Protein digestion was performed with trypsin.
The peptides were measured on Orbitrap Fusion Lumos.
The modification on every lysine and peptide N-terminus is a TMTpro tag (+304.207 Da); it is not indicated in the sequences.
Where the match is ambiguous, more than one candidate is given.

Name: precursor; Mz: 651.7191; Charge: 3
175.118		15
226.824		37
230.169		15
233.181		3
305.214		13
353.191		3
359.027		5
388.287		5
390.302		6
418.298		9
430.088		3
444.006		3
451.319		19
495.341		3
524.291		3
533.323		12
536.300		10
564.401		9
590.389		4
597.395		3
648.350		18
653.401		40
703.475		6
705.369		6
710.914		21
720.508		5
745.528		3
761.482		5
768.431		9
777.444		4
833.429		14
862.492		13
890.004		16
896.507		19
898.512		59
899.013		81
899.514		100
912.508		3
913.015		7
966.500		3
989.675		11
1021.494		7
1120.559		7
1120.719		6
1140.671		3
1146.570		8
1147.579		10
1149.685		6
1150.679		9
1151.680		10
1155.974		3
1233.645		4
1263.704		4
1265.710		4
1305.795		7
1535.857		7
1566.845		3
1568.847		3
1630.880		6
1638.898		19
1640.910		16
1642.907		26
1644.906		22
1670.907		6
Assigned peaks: 175.118 y(1) | 720.508 y(3) | 989.675 y(6) | 495.341 y(6)^2 | 1120.719 y(7) | 1305.795 y(9) | 653.401 y(9)^2 | 710.914 y(10)^2 | 1535.857 y(11) | 768.431 y(11)^2 | 418.298 b(1) | 533.323 b(2) | 648.350 b(3) | 705.369 b(4) | 833.429 b(5) | 1021.494 b(7) | 1120.559 b(8) | 1233.645 b(9) | 590.389 y(2)-NH3 | 703.475 y(3)-NH3 | 390.302 a(1) | 305.214 intact tag
Possible sequences:
#1 IDDGQMGVILKR (confidence 0.99)
Calculated monoisotopic mass: 1952.1374 Da; Precursor mass error: -1.0 ppm; Matched intensity: 28%; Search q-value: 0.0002; Observed mass: 1952.135 Da; Residues the ladder does not order: L10-K11